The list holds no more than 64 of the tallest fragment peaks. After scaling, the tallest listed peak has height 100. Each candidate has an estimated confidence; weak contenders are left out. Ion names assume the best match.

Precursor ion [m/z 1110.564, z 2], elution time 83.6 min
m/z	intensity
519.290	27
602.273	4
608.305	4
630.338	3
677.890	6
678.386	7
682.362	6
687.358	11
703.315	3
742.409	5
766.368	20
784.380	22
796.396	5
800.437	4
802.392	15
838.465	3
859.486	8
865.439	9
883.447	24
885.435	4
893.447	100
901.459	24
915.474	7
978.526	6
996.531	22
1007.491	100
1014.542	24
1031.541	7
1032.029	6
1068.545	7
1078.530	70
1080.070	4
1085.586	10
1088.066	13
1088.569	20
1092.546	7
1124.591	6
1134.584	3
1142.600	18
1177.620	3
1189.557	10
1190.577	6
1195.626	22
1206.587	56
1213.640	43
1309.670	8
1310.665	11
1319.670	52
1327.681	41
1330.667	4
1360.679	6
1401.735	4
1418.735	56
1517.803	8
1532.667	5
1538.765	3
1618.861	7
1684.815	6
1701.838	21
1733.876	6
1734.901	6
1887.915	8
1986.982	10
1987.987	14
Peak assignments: y4 519.290 | b7 602.273 | b9-H2O 784.380 | y6 796.396 | b9 802.392 | b10-H2O 883.447 | y7 893.447 | b10 901.459 | y16-NH3 2+ 915.474 | b11-H2O 996.531 | y8 1007.491 | b11 1014.542 | y9 1078.530 | b12-H2O 1124.591 | b12 1142.600 | y10-NH3 1189.557 | b13-H2O 1195.626 | y10 1206.587 | b13 1213.640 | b14-H2O 1309.670 | b14-NH3 1310.665 | y11 1319.670 | b14 1327.681 | y12 1418.735 | y13 1517.803 | b16 1538.765 | y14 1618.861 | b17-NH3 1684.815 | b17 1701.838 | y15 1733.876 | b18 1887.915 | b19 1986.982 | b19 isotope 1987.987
Match: SASAGLDTVVLQANPNYWVSK - 99%
Modified residues: none; Molecular formula: C99H154N26O32; Calculated monoisotopic mass: 2219.1222 Da; Bond coverage: 14 of 20; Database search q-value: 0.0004

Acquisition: Enzymatic digestion was performed using trypsin. Precursors were fragmented using CID; instrument: LTQ Orbitrap Velos.